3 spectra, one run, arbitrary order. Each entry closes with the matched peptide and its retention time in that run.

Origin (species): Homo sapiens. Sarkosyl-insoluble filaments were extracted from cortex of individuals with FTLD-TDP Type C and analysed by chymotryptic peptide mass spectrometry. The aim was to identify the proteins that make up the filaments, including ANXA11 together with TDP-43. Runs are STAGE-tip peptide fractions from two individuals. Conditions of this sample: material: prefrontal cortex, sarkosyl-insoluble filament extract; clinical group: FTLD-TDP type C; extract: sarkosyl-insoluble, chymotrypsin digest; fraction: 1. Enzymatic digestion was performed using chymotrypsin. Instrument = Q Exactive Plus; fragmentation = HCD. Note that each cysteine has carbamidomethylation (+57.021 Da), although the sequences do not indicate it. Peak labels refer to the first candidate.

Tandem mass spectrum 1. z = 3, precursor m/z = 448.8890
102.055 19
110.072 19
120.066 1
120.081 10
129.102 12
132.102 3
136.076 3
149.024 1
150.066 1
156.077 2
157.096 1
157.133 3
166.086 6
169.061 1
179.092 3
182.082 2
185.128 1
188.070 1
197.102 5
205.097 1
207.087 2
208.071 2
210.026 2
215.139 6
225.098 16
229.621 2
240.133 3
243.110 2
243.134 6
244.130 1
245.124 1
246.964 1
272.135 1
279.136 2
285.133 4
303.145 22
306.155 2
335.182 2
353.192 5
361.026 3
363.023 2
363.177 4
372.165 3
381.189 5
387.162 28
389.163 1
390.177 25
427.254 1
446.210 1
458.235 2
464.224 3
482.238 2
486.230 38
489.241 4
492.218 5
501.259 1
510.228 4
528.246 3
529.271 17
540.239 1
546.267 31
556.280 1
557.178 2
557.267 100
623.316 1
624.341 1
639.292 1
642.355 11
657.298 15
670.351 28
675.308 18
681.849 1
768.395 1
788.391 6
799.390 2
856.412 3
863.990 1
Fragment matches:
  102.055 imm. E
  110.072 imm. H
  120.081 imm. F
  129.102 internal GV-CO
  157.096 internal GV
  157.133 internal AL-CO
  166.086 y1
  185.128 internal AL
  197.102 internal SH-CO
  207.087 internal SH-H2O
  215.139 internal LE-CO
  225.098 internal SH
  243.134 internal LE
  244.130 internal GVS
  245.124 y4++
  272.135 b2
  279.136 b5++
  285.133 y2-H2O
  303.145 y2
  372.165 y3-H2O
  381.189 internal GVSH
  387.162 b3
  390.177 y3
  458.235 a4
  486.230 b4
  489.241 y4
  529.271 a5
  540.239 b5-NH3
  546.267 y5
  557.267 b5
  642.355 a6
  657.298 y6-H2O
  670.351 b6
  675.308 y6
  788.391 y7
  799.390 b7
  856.412 b8
Plausible peptides:
1) RDDVALEGVSHF, firm
Retention time: 66.6 min

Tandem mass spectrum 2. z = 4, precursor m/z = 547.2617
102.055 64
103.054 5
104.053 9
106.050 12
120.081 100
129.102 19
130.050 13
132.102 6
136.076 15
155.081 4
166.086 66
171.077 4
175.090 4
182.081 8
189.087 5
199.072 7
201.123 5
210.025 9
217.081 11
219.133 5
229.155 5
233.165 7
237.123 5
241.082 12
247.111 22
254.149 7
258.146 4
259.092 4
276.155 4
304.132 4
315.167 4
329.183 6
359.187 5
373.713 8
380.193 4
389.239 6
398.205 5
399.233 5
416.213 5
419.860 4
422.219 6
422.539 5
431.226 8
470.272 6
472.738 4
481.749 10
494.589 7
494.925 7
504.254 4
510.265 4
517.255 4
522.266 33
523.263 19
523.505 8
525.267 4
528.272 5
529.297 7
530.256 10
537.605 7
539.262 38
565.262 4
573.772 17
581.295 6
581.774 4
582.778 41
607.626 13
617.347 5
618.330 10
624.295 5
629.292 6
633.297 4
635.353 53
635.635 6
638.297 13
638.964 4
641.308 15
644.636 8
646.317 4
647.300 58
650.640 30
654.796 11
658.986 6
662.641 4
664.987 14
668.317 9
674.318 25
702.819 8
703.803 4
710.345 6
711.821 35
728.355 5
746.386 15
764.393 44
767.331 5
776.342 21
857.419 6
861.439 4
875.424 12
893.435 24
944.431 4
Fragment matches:
  102.055 imm. E
  104.053 imm. M
  120.081 imm. F
  166.086 y1
  175.090 a2
  189.087 internal DT-CO
  199.072 internal DT-H2O
  217.081 internal DT
  237.123 y2
  241.082 internal EE-H2O
  259.092 internal EE
  359.187 b3
  373.713 b6++
  399.233 internal EIR
  422.219 b7-H2O++
  431.226 b7++
  470.272 internal IREA
  481.749 b8++
  504.254 y4-H2O
  522.266 y4
  530.256 b9-H2O++
  539.262 b9++
  573.772 b10-H2O++
  582.778 b10++
  607.626 b15+++
  617.347 y5-H2O
  635.353 y5
  638.297 b11-H2O++
  647.300 b11++
  650.640 b16+++
  674.318 b17+++
  702.819 b12-H2O++
  711.821 b12++
  746.386 y6-H2O
  764.393 y6
  767.331 b13-H2O++
  776.342 b13++
  861.439 b7
  875.424 y7-H2O
  893.435 y7
Plausible peptides:
1) MARKMKDTDSEEEIREAF, firm
Retention time: 50.6 min

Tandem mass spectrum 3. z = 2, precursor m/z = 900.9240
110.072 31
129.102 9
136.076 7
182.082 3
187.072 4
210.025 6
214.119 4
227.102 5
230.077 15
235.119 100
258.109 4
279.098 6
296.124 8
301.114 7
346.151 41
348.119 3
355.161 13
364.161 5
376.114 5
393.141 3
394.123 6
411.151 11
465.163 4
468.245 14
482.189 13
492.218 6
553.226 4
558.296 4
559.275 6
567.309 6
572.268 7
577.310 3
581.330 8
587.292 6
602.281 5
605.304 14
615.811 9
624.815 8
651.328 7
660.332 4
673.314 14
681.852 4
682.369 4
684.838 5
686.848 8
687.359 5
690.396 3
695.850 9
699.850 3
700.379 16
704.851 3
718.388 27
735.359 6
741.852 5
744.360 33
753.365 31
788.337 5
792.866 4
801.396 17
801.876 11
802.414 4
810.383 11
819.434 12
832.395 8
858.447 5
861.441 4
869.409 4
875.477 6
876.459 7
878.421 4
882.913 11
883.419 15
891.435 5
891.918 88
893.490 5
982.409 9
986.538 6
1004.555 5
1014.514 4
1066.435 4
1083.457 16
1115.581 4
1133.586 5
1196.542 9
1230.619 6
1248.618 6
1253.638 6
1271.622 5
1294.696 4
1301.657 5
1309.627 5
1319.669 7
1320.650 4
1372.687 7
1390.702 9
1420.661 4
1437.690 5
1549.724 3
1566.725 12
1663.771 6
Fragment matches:
  110.072 imm. H
  136.076 imm. Y
  182.082 y1
  187.072 internal DA
  227.102 internal PE
  230.077 internal N(+0.98)N
  235.119 b2
  258.109 internal EQ
  279.098 y2-NH3
  296.124 y2
  301.114 internal AN(+0.98)N
  346.151 b3-H2O
  355.161 internal PEQ
  364.161 b3
  393.141 y3-H2O
  394.123 y3-NH3
  411.151 y3
  465.163 y4-NH3
  468.245 internal PEQL
  482.189 y4
  492.218 b4
  553.226 y5
  558.296 b10-H2O++
  567.309 b10++
  577.310 a5
  581.330 internal PEQLI
  587.292 b5-H2O
  605.304 b5
  615.811 b11-H2O++
  624.815 b11++
  651.328 b12-H2O++
  660.332 b12++
  686.848 b13-H2O++
  690.396 a6
  695.850 b13++
  700.379 b6-H2O
  718.388 b6
  744.360 b14-H2O++
  753.365 b14++
  801.876 b15-NH3++
  802.414 b7-NH3
  810.383 b15++
  819.434 b7
  832.395 y15++
  858.447 b8-H2O
  876.459 b8
  891.918 precursor-H2O++
  982.409 y9
  986.538 b9-H2O
  1004.555 b9
  1066.435 y10-NH3
  1083.457 y10
  1115.581 b10-H2O
  1133.586 b10
  1196.542 y11
  1230.619 b11-H2O
  1248.618 b11
  1301.657 b12-H2O
  1309.627 y12
  1319.669 b12
  1372.687 b13-H2O
  1390.702 b13
  1420.661 y13-NH3
  1437.690 y13
  1566.725 y14
  1663.771 y15
Plausible peptides:
1) HPEQLITGKEDAAN(+0.98)NY, firm
Retention time: 43.7 min